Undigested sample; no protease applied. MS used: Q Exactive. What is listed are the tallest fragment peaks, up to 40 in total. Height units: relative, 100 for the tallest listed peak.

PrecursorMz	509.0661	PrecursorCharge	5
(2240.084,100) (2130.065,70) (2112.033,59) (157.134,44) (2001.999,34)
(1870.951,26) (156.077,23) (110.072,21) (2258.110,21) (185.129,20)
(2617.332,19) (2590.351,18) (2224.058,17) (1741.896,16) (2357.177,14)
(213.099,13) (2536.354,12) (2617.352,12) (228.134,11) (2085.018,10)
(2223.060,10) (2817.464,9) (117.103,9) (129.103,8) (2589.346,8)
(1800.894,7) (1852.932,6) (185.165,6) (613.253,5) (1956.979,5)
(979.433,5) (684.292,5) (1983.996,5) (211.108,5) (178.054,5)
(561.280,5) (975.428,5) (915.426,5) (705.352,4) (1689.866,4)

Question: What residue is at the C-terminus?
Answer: H (histidine).

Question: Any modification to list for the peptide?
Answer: No, none.

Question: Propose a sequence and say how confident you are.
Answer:
- ALVQQMEQLRQKLGPHAGDVEGH, probability 0.99

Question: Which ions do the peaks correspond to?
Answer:
mz,ion
156.08,y1
213.10,y2
613.25,y6
684.29,y7
975.43,y10
1741.90,y16
1870.95,y17
2002.00,y18
2130.07,y19
2258.11,y20
2357.18,y21
185.13,b2
1852.93,y17-18
1984.00,y18-18
2112.03,y19-18
2240.08,y20-18
157.13,a2
228.13,internal VQ
110.07,imm(H)

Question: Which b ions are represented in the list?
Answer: b2.